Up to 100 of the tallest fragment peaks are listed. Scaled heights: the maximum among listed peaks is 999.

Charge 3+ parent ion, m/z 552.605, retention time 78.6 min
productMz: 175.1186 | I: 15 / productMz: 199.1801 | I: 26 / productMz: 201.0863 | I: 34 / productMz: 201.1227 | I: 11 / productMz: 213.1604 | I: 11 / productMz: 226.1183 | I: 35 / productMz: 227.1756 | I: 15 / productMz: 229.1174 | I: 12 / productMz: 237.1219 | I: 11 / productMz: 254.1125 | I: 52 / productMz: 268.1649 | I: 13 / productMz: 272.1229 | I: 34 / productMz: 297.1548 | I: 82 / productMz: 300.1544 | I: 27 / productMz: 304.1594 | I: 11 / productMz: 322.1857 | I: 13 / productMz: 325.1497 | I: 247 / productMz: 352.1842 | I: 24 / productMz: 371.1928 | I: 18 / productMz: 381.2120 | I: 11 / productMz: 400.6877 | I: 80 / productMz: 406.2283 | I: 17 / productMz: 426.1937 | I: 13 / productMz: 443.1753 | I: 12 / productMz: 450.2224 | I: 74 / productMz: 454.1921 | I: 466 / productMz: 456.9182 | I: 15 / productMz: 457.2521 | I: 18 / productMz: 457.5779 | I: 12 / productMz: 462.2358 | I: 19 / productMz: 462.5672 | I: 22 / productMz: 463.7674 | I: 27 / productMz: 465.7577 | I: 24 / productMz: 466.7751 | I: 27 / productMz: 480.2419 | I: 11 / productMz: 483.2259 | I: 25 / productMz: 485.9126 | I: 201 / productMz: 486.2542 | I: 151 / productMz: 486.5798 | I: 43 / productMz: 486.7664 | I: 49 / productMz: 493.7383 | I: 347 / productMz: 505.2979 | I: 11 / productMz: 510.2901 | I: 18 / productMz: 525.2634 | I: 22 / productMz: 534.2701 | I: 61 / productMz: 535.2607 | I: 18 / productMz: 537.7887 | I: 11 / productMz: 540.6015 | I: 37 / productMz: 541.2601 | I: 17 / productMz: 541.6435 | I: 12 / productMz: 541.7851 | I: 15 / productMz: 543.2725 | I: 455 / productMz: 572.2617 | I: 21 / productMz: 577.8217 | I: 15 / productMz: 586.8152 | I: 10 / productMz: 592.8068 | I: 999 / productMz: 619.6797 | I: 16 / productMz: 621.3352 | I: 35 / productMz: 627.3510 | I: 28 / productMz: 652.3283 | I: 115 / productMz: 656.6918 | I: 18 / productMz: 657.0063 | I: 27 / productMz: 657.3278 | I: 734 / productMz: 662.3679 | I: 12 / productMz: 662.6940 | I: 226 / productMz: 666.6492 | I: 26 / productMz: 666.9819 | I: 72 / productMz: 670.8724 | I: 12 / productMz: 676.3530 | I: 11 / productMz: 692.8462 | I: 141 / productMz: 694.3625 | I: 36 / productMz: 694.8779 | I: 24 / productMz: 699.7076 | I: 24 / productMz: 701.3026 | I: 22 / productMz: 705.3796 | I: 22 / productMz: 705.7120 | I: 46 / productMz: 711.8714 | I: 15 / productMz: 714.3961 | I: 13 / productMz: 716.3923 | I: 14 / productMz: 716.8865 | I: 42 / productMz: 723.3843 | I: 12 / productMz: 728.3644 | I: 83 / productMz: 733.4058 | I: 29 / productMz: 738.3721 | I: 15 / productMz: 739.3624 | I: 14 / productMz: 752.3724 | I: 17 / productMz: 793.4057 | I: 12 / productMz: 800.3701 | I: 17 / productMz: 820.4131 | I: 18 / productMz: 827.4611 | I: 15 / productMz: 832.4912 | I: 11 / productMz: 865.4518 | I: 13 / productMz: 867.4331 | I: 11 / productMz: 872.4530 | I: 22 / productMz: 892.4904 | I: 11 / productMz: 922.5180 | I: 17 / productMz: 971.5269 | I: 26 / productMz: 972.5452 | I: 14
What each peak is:
- y10++, 592.8068
- y11++, 657.3278
- b5-H2O, 454.1921
- y9++, 543.2725
- y8++, 493.7383
- b4-H2O, 325.1497
- y13+++, 485.9126
- y12++, 692.8462
- b7-H2O, 652.3283
- y13++, 728.3644
- y6++, 400.6877
- y7++, 450.2224
- y9-H2O++, 534.2701
- b3-H2O, 254.1125
- b3, 272.1229
- b2, 201.0863
- int(AQ[Deamidated]V), 300.1544
- y5, 701.3026
- y12+++ M+1, 462.5672
- y4, 572.2617
- y12+++, 462.2358
- int(AAQ[Deamidated]V), 371.1928
- y6, 800.3701
- y1, 175.1186
- b8-H2O, 739.3624
- int(Q[Deamidated]V), 229.1174
- y2, 304.1594
- int(Q[Deamidated]V-CO), 201.1227
Best candidate: EAAAQ[Deamidated]VVSVVEHMER (very strong, 99%)
Chemical formula: C69H114N20O25S | Calculated monoisotopic mass: 1654.7985 Da | Intensity explained: 70% | Backbone bonds with an ion: 12 of 14 | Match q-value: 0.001 | Order not shown by the fragments: E1-A2, H12-M13

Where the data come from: Protein digestion was performed with trypsin. For these measurements the instrument was LTQ Orbitrap Velos and fragmentation was done by CID.